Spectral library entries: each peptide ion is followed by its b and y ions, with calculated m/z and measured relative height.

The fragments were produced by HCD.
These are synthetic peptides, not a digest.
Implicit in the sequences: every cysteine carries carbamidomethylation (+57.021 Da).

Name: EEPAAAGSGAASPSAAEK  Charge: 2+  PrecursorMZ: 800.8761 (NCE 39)
147.113 12 y1
259.092 32 b2
276.155 13 y2
347.193 25 y3
356.145 8 b3
418.230 23 y4
427.182 6 b4
498.219 6 b5
505.262 8 y5
569.257 3 b6
602.314 100 y6
626.278 2 b7
671.833 2 y16++
689.346 35 y7
760.384 17 y8
831.421 7 y9
888.442 16 y10
975.474 9 y11
1032.496 26 y12
1103.533 15 y13
1174.570 9 y14
1245.607 5 y15
1342.660 2 y16

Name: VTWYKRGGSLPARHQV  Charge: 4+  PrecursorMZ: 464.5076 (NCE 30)
118.086 3 y1
201.123 19 b2
246.145 3 y2
354.201 34 y6++
383.204 3 y3
435.921 4 y12+++
474.756 6 b8++
490.276 25 y13+++
511.281 9 y10++
537.295 15 b14+++
539.305 3 y4
552.302 80 y14+++
574.814 2 b10++
579.981 12 b15+++
585.985 100 y15+++
610.342 6 y5
653.379 16 y12++
707.395 44 y6
734.910 48 y13++
736.910 3 b13++
827.950 2 y14++
948.505 4 b8
1021.554 2 y10

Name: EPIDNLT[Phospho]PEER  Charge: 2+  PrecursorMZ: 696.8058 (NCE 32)
175.119 16 y1
227.103 8 b2
304.162 20 y2
433.204 7 y3
530.257 100 y4
711.271 8 y5
824.355 8 y6
938.398 21 y7
1053.425 17 y8
1166.509 5 y9

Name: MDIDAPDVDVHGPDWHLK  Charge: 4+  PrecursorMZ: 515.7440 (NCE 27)
147.113 4 y1
247.075 33 b2
260.197 6 y2
292.171 3 y4++
360.159 7 b3
397.256 3 y3
426.722 4 y7++
434.891 10 y11+++
475.186 23 b4
495.251 17 y8++
505.584 100 y13+++
529.263 6 y14+++
544.785 22 y9++
546.223 34 b5
583.335 12 y4
602.299 42 y10++
651.833 39 y11++
709.347 53 y12++
757.873 60 y13++
793.392 16 y14++
795.415 8 y6
850.905 30 y15++
852.436 25 y7
989.495 8 y8

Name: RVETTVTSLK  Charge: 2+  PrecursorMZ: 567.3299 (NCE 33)
147.113 77 y1
260.197 32 y2
343.695 5 b6++
347.229 22 y3
385.219 28 b3
394.219 12 b7++
448.277 22 y4
486.267 5 b4
587.315 43 b5
686.383 47 b6
749.440 8 y7
787.431 31 b7
874.463 100 b8
977.551 6 y9
987.547 61 b9

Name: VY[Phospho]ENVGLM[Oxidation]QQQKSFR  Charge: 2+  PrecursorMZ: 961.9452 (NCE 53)
175.119 55 y1
322.187 18 y2
343.105 100 b2
409.219 26 y3
472.148 21 b3
537.314 11 y4
665.373 7 y5
793.432 4 y6
921.490 8 y7

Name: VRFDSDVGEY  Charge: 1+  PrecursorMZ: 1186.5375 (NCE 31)
256.177 9 b2
403.245 4 b3
518.272 61 b4
605.304 5 b5
720.331 100 b6
819.400 8 b7
876.421 4 b8
1005.464 19 b9

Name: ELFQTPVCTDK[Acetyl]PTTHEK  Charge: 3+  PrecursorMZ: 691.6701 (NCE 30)
147.113 5 y1
243.134 23 b2
356.685 11 y6++
390.202 4 b3
413.214 6 y3
441.738 7 y7++
514.262 6 y4
518.261 1 b4
549.775 4 y9++
615.310 4 y5
619.309 5 b5
629.790 24 y10++
679.324 8 y11++
712.362 54 y6
727.851 100 y12++
778.375 65 y13++
842.404 5 y14++
882.468 20 y7
899.427 1 b15++
915.938 14 y15++
997.495 13 y8
1098.543 16 y9
1258.573 21 y10
1357.642 4 y11
1454.694 9 y12

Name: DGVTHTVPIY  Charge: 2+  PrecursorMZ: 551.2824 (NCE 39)
173.056 4 b2
182.081 100 y1
272.124 5 b3
295.165 10 y2
306.143 4 b6++
355.677 1 b7++
373.172 4 b4
392.218 10 y3
404.203 2 b8++
510.231 22 b5
611.278 59 b6
710.347 53 b7
807.400 7 b8
920.484 2 b9

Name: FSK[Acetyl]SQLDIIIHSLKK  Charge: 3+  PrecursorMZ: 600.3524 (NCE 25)
147.113 13 y1
235.108 17 b2
306.695 5 y5++
363.237 8 y6++
405.213 9 b3
419.779 8 y7++
424.711 2 b7++
475.324 5 y4
476.321 13 y8++
481.253 5 b8++
492.245 2 b4
533.835 4 y9++
590.377 13 y10++
594.337 72 b10++
612.383 15 y5
620.304 3 b5
654.406 16 y11++
662.867 2 b11++
697.922 100 y12++
706.383 2 b12++
725.467 21 y6
733.388 2 b6
782.975 94 y13++
826.491 70 y14++
838.551 11 y7
848.415 11 b7
961.499 8 b8
1066.662 3 y9

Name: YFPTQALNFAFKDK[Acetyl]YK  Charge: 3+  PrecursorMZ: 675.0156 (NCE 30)
147.113 5 y1
310.176 5 y2
311.139 20 b2
435.740 2 y6++
471.258 2 y7++
480.282 8 y3
544.792 3 y8++
595.309 10 y4
601.814 6 y9++
658.356 11 y10++
693.874 22 y11++
723.404 10 y5
757.904 28 y12++
772.383 5 b13++
808.428 39 y13++
856.954 100 y14++
870.472 15 y6
930.488 3 y15++
941.509 14 y7
1088.578 9 y8
1202.620 15 y9
1315.704 7 y10
1386.742 5 y11

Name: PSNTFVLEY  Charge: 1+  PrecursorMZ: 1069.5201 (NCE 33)
185.092 12 b2
299.135 69 b3
311.124 4 y2
400.183 93 b4
424.208 2 y3
547.251 100 b5
646.320 70 b6
759.404 19 b7
888.446 28 b8